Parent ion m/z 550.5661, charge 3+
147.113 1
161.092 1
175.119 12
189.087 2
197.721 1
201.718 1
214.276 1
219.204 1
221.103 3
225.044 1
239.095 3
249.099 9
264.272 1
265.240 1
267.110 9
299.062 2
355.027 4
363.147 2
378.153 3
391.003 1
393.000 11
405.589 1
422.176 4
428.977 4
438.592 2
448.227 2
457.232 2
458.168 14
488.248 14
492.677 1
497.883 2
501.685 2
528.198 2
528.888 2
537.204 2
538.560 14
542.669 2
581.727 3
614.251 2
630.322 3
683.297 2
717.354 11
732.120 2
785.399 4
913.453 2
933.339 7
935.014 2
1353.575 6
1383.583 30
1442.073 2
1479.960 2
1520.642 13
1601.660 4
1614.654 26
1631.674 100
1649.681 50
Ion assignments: 175.119 -> y1+ +R, 488.248 -> y4+ +PSE, 630.322 -> y6+ +AA, 717.354 -> y7+ +S, 614.251 -> y12++, 1383.583 -> y14+ +GV, 1520.642 -> y15+ +H, 267.110 -> b2+ +EH, 933.339 -> b9+, 581.727 -> b12++ +SAA, 683.297 -> y14-H2O++, 249.099 -> b2-H2O+, 458.168 -> b9-H2O++, 501.685 -> b10-H2O++, 537.204 -> b11-H2O++, 1649.681 -> prec+
Best candidate: EHGVASQADSAAPSER and a calcium ion in place of two protons (+37.947 Da), position not fixed by the fragments, weak

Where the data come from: Taxonomy: Mus musculus. The proteins underwent trypsin digestion. Acquisition was done on Q Exactive HF. Peaks come from MaxQuant's processed lists, in which most multiply charged fragments are given as 1+.